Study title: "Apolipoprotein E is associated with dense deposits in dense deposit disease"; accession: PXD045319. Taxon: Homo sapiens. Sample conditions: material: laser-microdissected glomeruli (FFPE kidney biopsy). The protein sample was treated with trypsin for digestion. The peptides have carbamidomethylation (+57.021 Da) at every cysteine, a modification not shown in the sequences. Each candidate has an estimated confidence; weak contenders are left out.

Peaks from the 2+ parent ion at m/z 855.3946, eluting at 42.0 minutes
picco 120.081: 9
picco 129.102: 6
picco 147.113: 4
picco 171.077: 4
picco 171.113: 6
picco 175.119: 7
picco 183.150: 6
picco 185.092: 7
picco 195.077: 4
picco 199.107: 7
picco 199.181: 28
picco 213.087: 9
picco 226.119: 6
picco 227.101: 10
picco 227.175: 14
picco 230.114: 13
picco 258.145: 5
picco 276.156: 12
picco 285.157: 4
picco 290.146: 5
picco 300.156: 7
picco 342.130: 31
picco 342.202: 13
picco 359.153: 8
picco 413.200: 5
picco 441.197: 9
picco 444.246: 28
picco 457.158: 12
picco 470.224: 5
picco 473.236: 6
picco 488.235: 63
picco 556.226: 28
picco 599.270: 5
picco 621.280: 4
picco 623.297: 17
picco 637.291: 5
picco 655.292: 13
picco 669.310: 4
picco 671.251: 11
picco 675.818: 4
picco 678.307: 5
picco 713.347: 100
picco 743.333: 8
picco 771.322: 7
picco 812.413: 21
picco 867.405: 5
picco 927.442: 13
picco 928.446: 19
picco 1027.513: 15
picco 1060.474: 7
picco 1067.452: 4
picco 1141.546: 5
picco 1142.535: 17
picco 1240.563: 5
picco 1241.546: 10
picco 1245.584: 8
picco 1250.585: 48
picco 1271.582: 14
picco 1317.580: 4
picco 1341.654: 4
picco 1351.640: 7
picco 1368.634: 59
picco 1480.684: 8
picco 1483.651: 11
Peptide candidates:
#1 TQETPSAQMEGFLN[Deamidated]R (0.70)
Precursor neutral mass: 1708.775 Da
Ions assigned: immonium F = 120.08 | y1 = 175.12 | b2-NH3 = 213.09 | b2 = 230.11 | y2 = 290.15 | b3-NH3 = 342.13 | b3 = 359.15 | y7 = 867.41 | y11 = 1250.59 | y12 = 1351.64 | y13 = 1480.68